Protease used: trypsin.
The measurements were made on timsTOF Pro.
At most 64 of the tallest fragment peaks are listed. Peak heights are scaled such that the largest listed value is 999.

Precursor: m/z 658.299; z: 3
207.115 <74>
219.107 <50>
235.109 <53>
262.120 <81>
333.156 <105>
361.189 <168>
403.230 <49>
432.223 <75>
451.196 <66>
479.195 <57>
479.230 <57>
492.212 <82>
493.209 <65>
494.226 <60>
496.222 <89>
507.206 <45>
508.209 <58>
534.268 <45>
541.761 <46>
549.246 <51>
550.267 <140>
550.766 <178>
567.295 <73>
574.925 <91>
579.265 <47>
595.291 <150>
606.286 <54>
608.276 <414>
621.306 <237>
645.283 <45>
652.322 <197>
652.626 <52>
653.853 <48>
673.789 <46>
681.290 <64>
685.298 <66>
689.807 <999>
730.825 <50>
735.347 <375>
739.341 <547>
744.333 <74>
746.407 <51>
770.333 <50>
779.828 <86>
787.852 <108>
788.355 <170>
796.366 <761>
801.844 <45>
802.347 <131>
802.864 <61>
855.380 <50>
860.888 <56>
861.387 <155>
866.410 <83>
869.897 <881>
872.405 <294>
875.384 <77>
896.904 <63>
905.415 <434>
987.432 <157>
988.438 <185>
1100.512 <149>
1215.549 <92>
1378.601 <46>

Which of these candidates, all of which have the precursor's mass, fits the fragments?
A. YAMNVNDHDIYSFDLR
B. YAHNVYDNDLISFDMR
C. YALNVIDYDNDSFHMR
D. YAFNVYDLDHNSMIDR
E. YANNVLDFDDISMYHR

Choice D, YAFNVYDLDHNSMIDR. Counting the matched b and y ions gives 5 for A, 4 for B, 3 for C, 20 for D and 4 for E.

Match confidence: 99%
Identified fragments:
ion	m/z
a2	207.115
b2	235.109
int(FN)	262.120
int(AFN)	333.156
int(FNV)	361.189
y3	403.230
int(AFNV)	432.223
b4-17	479.195
int(NVYD)	492.212
y8(2+)	494.226
b4	496.222
int(YDLD)	507.206
y4	534.268
y9-18(2+)	541.761
y9(2+)	550.766
a5	567.295
b5	595.291
y10(2+)	608.276
y5	621.306
prec-17(3+)	652.626
y11-17(2+)	681.290
y11(2+)	689.807
y12-17(2+)	730.825
y6	735.347
y12(2+)	739.341
y13-17(2+)	787.852
y13-17(2+) 13C	788.355
y13(2+)	796.366
b7-18	855.380
y14-18(2+)	860.888
y14-17(2+)	861.387
y14(2+)	869.897
y7	872.405
y15-17(2+)	896.904
y15(2+)	905.415
y8	987.432
y8 13C	988.438
y9	1100.512
y10	1215.549
y11	1378.601